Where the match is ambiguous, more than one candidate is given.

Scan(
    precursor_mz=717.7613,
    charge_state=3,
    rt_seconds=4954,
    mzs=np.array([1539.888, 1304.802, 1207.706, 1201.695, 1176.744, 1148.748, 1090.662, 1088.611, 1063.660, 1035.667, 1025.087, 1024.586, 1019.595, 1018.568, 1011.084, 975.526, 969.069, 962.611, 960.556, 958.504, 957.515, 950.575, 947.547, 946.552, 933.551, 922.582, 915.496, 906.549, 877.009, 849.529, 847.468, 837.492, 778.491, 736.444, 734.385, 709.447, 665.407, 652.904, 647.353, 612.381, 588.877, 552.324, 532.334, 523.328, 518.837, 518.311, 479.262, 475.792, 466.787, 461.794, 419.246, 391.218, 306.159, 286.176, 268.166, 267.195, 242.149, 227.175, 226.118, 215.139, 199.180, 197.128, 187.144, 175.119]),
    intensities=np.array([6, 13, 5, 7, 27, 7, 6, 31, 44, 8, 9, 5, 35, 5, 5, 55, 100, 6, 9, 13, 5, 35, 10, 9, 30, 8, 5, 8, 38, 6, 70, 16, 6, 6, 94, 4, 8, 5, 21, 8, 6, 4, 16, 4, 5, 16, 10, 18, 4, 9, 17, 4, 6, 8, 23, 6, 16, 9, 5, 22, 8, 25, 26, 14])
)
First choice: LTALGRPQLLLQLSEVIMR - 0.99
Modifications: none; Elemental formula: C96H171N27O26S; Mass error: +0.5 ppm; Share of listed intensity explained: 88%; Cleavages seen: 16 of 18; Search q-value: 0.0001; From protein: Proline dehydrogenase 1, mitochondrial (slgA, Q04499); Position in protein: 309-327
Ions assigned: y1 175.119 | a2 187.144 | b2-H2O 197.128 | int. LL-CO 199.180 | b2 215.139 | int. PQ 226.118 | int. LL 227.175 | int. QL 242.149 | b3-H2O 268.166 | b3 286.176 | y2 306.159 | y3 419.246 | b9-H2O^2 466.787 | b9^2 475.792 | y8-H2O^2 479.262 | y4 518.311 | b10-H2O^2 523.328 | b10^2 532.334 | b11^2 588.877 | b6 612.381 | y5 647.353 | b12^2 652.904 | y6 734.385 | b8 837.492 | y7 847.468 | y15^2 877.009 | a9 922.582 | y16^2 933.551 | b9 950.575 | y8-H2O 957.515 | y8-NH3 958.504 | y17-NH3^2 960.556 | y17^2 969.069 | y8 975.526 | y18-NH3^2 1011.084 | y18^2 1019.595 | a10 1035.667 | b10 1063.660 | y9 1088.611 | a11 1148.748 | b11 1176.744 | y10 1201.695 | b12 1304.802 | y13 1539.888

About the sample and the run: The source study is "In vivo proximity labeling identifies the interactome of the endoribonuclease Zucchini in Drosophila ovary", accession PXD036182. Sample source (organism): Drosophila melanogaster. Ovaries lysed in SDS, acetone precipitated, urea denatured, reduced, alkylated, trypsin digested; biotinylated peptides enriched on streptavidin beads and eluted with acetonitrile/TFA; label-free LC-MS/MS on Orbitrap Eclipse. Sample details: material: ovary; genotype: transgenic Zucchini-TurboID; treatment: bait: Zucchini-TurboID; extract: streptavidin-enriched biotinylated peptides. For digestion, trypsin was used. Which instrument and fragmentation? Orbitrap Eclipse and HCD.